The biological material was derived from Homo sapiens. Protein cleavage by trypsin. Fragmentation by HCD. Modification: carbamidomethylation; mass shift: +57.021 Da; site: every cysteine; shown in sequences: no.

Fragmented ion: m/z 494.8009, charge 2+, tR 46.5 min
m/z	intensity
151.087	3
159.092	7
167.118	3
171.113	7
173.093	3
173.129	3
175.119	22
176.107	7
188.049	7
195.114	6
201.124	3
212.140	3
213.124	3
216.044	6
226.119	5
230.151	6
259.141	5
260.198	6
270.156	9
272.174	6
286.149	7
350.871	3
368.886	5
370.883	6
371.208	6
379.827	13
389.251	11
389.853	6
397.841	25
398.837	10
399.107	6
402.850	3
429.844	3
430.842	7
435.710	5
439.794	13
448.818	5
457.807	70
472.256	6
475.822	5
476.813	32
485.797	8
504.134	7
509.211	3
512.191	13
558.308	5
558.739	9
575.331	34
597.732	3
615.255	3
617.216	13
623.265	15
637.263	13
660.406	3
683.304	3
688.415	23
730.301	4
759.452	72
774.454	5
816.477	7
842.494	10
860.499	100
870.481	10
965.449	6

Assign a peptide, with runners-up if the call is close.
KTALWITR (prob. 99%)

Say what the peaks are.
{"immonium W": 159.092, "int(TA)": 173.093, "y1": 175.119, "b2-H2O": 212.140, "b2-NH3": 213.124, "b2": 230.151, "y2-NH3": 259.141, "int(ALW)": 371.208, "y3": 389.251, "int(TALW)": 472.256, "p-H2O^2": 485.797, "y4-NH3": 558.308, "y4": 575.331, "y5": 688.415, "y6": 759.452, "y7-H2O": 842.494, "y7": 860.499}

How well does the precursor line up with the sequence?
The m/z calculates to 494.8006, so the error is +0.7 ppm.

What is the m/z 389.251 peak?
That peak, m/z 389.251, is y3: the last 3 residues (ITR), charge 1+.

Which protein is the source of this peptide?
Leukocyte immunoglobulin-like receptor subfamily A member 3 (LILRA3, Q8N6C8), residues 65 to 72 (not unique: other genes encoding it, 1).